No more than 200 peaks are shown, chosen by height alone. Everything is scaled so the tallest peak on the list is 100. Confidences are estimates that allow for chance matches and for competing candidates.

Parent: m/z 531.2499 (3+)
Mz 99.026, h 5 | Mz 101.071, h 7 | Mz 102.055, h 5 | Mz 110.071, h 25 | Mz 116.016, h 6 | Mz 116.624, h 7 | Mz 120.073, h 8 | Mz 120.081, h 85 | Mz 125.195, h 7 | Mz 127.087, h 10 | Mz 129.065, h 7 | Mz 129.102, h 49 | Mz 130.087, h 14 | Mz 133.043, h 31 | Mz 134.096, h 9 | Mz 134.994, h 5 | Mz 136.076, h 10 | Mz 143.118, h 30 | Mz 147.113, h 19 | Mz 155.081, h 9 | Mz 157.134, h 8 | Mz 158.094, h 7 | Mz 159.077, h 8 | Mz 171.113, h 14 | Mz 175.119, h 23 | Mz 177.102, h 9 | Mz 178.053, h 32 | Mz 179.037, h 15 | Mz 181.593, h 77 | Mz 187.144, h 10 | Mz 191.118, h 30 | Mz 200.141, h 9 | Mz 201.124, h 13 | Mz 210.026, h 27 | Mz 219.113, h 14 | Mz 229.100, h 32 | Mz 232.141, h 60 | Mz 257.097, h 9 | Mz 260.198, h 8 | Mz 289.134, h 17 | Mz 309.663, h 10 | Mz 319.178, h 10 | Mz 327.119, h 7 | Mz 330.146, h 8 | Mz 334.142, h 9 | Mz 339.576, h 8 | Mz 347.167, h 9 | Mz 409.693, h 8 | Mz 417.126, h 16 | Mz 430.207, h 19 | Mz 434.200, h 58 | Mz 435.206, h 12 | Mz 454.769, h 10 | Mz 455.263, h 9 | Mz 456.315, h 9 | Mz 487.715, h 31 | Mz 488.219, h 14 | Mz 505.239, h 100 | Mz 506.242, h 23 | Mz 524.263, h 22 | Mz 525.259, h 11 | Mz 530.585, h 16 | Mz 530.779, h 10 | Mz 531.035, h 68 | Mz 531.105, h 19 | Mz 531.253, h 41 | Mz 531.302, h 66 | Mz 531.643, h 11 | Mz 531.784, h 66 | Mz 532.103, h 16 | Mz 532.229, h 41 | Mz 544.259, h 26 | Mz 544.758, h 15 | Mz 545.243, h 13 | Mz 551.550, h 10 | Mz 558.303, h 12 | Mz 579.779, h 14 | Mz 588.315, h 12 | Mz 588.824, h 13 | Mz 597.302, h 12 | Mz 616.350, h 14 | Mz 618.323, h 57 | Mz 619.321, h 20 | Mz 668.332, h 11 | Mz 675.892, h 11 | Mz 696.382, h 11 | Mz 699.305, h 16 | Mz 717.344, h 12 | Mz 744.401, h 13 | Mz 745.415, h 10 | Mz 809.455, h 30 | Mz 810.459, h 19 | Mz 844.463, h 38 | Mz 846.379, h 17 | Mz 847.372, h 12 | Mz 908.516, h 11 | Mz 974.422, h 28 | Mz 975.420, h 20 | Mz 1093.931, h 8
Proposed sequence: C[Pyro-carbamidomethyl]IC[Carbamidomethyl]KPGFQLASDGR
Confidence: 0.75
Other possibilities: something else - 0.25
Neutral mass: 1590.728 Da
Explained peaks:
y1: 175.119
y2: 232.141
y3: 347.167
y4: 434.200
y5: 505.239
y6: 618.323
y6^2: 309.663
y10^2: 524.263
y11^2: 588.315
y12^2: 668.332
b2: 257.097
b3: 417.126
b6: 699.305
b7: 846.379
b8: 974.422
b8^2: 487.715
b9^2: 544.259
b10^2: 579.779
y1-NH3: 158.094
y3-NH3: 330.146
a1: 116.016
a2: 229.100
parent^3: 531.253
PG-CO internal: 127.087
PG internal: 155.081
AS internal: 159.077
C[Carbamidomethyl]K internal: 289.134
PGFQ internal: 430.207
imm Q: 101.071
imm F: 120.081
imm C(cam): 133.043
y4 isotope: 435.206
b8^2 isotope: 488.219
y5 isotope: 506.242
b9^2 isotope: 544.758
y6 isotope: 619.321
b8 isotope: 975.420

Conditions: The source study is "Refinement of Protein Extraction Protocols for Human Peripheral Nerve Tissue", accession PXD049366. Species of origin: Homo sapiens. Recorded for this sample: material: sural nerve tissue, fresh frozen; extract: RIPA buffer then 8 M urea, Bullet Blender; dose: 600 µg tissue. Proteolysis: trypsin. Fragmentation: HCD; instrument: Orbitrap Eclipse.